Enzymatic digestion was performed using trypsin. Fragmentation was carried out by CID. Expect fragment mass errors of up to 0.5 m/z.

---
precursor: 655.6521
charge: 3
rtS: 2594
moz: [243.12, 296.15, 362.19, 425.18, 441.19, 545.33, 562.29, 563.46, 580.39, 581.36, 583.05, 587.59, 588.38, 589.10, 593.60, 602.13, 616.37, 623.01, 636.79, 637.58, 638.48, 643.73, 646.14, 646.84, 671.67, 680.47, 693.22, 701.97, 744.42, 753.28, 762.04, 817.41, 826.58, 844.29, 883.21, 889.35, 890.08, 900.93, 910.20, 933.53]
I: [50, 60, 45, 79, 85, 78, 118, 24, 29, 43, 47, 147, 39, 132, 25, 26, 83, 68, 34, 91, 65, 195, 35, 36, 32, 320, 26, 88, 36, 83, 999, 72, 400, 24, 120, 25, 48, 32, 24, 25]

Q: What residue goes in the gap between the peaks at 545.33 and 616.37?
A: For a gap of 71.04, the match is alanine (A), with residue mass 71.04.

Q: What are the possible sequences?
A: EALEYDEENKQALDGIK [0.99]

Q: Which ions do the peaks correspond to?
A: 243.12 y(2)-NH3 | 296.15 b(3)-H2O | 425.18 b(4)-H2O | 545.33 y(5) | 589.10 y(15)+++ | 616.37 y(6) | 623.01 y(11)++ | 680.47 y(12)++ | 701.97 b(12)-H2O++ | 744.42 y(7) | 753.28 y(13)-H2O++ or y(13)-NH3++ | 762.04 y(13)++ | 826.58 y(14)++ | 883.21 y(15)++

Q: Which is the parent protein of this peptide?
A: Putative negative regulator of RcsB-dependent stress response (SAMN02745229_03738, A0A1M6EJB8, Butyrivibrio fibrisolvens), residues 161 to 177.